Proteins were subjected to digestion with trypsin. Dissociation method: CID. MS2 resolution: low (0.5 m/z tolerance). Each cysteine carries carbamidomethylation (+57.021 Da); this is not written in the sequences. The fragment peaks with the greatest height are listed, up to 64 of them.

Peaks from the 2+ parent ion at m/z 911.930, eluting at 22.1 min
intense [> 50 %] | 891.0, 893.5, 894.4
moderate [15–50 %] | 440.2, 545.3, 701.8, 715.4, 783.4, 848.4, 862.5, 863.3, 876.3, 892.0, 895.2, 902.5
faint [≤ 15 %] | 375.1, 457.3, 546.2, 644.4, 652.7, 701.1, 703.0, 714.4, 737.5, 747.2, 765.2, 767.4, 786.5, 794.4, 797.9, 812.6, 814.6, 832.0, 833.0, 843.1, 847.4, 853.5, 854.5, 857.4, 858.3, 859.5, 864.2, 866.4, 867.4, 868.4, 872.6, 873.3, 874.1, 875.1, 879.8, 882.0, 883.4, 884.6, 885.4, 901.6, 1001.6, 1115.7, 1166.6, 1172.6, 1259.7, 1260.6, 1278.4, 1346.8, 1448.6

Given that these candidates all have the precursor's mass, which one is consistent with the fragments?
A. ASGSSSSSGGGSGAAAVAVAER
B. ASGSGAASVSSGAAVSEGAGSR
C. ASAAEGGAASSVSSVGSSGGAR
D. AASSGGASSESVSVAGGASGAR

A, which is ASGSSSSSGGGSGAAAVAVAER. Matched b and y ions: 16 for A, 3 for B, 4 for C and 4 for D.

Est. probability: 99%
Matched peaks:
375.1 → y_3
457.3 → y_4-NH3
545.3 → y_5
644.4 → y_6
715.4 → y_7
747.2 → b_10-H2O
765.2 → b_10
786.5 → y_8
833.0 → y_20++
857.4 → y_9
902.5 → prec-H2O++
1001.6 → y_11
1115.7 → y_13
1172.6 → y_14
1259.7 → y_15
1260.6 → y_15 isotope
1278.4 → b_17
1346.8 → y_16
1448.6 → b_19